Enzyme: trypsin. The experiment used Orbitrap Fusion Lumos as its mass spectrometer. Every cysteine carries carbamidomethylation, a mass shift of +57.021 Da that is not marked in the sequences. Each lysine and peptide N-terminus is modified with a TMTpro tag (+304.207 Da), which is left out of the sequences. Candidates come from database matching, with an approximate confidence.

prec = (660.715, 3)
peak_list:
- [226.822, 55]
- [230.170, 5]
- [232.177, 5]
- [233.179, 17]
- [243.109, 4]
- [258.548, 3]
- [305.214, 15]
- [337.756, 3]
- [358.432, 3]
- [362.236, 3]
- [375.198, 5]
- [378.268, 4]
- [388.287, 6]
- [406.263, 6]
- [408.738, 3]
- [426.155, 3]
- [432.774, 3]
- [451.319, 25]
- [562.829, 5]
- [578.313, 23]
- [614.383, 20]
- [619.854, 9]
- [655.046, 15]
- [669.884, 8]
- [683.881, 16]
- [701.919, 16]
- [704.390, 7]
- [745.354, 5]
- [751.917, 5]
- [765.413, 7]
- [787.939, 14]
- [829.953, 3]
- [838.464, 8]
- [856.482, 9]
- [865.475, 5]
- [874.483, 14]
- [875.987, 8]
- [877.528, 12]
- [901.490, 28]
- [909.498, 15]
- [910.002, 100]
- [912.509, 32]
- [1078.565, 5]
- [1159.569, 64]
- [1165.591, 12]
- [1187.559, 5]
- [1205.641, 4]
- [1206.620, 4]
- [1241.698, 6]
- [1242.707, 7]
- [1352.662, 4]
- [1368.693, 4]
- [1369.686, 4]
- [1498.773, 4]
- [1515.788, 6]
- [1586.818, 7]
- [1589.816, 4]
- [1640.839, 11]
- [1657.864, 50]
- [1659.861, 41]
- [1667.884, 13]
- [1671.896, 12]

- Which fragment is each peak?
  451.319 -> y1 +K | 614.383 -> y2 +Y | 856.482 -> y4 +NQ | 701.919 -> y6²⁺ +KN | 787.939 -> y8²⁺ +GD | 406.263 -> b1 +T | 578.313 -> b3 +GD | 562.829 -> b5²⁺ +KN | 619.854 -> b6²⁺ +N | 683.881 -> b7²⁺ +Q | 765.413 -> b8²⁺ +Y | 378.268 -> a1 | 655.046 -> precursor-NH3³⁺ | 305.214 -> intact tag

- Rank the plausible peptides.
  TGDKNNQYK
Confidence: firm
Close rivals: n/a

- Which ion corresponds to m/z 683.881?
  The ion at m/z 683.881 is b7²⁺, corresponding to the first 7 residues (TGDKNNQ), charge 2+.

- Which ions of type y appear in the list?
  y1, y2, y4, y6 and y8.

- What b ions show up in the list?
  b1, b3, b5, b6, b7 and b8.